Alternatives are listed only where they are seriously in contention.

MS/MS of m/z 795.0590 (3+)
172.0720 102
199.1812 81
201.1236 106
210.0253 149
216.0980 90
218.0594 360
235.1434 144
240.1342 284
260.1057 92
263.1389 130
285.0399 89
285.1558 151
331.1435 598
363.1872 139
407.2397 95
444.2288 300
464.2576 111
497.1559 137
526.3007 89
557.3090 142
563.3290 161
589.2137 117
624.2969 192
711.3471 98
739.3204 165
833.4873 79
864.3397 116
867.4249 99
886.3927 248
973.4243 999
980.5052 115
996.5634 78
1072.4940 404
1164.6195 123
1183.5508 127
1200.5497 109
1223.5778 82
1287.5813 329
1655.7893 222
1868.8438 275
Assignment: GC(+57.02)LIIGNPASLSQVSFDNFSEK
Assignment confidence: 0.99
Other contenders: nothing close
Mods: carbamidomethylation on C2 | Molecular formula: C104H163N27O35S | Error: +1.1 ppm | Backbone bonds with an ion: 13 of 21 | Species: Nematostella vectensis | Neutral mass: 2382.155 Da
Labelled peaks:
int GN: 172.0720
int SL: 201.1236
int SQ: 216.0980
b2: 218.0594
int IGN: 285.1558
b3: 331.1435
y3: 363.1872
b4: 444.2288
b5: 557.3090
y5: 624.2969
b7-NH3: 711.3471
y6: 739.3204
y7: 886.3927
y8: 973.4243
y9: 1072.4940
y10: 1200.5497
y11: 1287.5813
y15: 1655.7893

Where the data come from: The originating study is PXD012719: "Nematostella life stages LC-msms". The sample analysed here came from Nematostella vectensis. The study compares proteomes, especially toxin abundances, across life stages of the sea anemone Nematostella vectensis. Unfertilized eggs (4 replicates) were re-run separately from other stages to avoid carry-over of abundant adult toxins, and one adult female sample was re-run for comparability with the earlier dataset. Enzyme: trypsin. Tandem mass spectra were obtained on Q Exactive. These are deconvoluted peaks, so an ion of higher charge, the precursor included, can appear at its 1+ m/z.